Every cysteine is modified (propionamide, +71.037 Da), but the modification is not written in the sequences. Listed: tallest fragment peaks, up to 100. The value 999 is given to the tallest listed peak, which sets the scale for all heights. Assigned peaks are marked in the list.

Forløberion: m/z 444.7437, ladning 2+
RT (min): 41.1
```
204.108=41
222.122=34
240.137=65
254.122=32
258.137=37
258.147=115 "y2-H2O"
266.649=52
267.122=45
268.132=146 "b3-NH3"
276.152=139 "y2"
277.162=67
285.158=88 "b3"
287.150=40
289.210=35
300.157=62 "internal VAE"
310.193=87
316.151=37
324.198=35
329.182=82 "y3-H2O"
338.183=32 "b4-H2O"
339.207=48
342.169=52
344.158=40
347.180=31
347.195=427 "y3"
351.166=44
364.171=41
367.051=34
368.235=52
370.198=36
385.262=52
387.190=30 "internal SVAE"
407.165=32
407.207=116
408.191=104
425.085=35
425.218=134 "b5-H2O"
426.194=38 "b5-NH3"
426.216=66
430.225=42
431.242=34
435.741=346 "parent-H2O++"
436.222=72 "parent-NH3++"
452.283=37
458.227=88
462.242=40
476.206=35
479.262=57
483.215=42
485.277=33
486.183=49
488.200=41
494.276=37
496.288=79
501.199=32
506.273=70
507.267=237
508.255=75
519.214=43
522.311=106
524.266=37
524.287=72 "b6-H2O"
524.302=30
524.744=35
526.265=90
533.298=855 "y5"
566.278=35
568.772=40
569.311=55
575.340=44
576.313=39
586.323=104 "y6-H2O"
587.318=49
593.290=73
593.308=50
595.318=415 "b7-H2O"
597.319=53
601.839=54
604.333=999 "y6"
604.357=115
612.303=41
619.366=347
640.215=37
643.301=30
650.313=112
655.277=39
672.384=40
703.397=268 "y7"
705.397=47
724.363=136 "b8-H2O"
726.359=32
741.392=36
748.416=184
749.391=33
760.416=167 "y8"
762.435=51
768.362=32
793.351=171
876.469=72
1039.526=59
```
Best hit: QGVASVAEK
Match confidence: 99%
PTMs: none; Molecular formula: C37H65N11O14; Calculated monoisotopic mass: 887.4712 Da; Intensity explained: 50%; Bonds covered: 6 of 8; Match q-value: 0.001; Organism: Homo sapiens; Observed mass: 887.473 Da

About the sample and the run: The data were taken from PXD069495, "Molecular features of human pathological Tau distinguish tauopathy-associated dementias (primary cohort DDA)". The sample was taken from Homo sapiens. The sample was digested using trypsin. Instrument of acquisition: timsTOF Pro.